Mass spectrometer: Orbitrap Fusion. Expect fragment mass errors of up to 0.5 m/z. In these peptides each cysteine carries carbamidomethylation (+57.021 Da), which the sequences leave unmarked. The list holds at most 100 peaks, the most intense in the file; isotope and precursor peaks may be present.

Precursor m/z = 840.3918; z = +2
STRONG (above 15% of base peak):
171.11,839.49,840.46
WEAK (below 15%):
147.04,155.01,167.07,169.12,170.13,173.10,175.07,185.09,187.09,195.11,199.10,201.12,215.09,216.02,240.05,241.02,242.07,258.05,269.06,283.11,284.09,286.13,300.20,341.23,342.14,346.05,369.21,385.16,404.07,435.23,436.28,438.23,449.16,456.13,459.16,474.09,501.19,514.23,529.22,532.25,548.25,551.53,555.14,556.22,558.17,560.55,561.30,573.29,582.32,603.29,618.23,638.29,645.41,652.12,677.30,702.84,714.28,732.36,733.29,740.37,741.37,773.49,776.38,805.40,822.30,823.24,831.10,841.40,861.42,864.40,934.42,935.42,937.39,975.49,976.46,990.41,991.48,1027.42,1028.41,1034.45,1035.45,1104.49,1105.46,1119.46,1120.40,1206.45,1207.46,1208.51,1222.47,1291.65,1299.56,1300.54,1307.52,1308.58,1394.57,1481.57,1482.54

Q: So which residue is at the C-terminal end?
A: It is lysine (K).

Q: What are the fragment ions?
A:
155.01: y1 +K[Label:13C(6)15N(2)]
284.09: y2 +E
385.16: y3 +T
532.25: y4 +F
603.29: y5 +A
732.36: y6 +E
861.42: y7 +E
990.41: y8 +E
1119.46: y9 +E
1206.45: y10 +S
1307.52: y11 +T
1394.57: y12 +S
1481.57: y13 +S
199.10: b2 +VV
286.13: b3 +S
474.09: b5 +ST
514.23: y4-H2O
714.28: y6-H2O
456.13: b5-H2O
171.11: a2
258.05: a3
991.48: y8 M+1
1207.46: y10 M+1
1308.58: y11 M+1
1482.54: y13 M+1

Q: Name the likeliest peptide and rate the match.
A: VVSSTSEEEEAFTEK[Label:13C(6)15N(2)] 99%

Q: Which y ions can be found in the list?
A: y1, y2, y3, y4, y5, y6, y7, y8, y9, y10, y11, y12 and y13.

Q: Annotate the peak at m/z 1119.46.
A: The peak at m/z 1119.46 comes from y9, that is, the last 9 residues (EEEEAFTEK), charge 1+.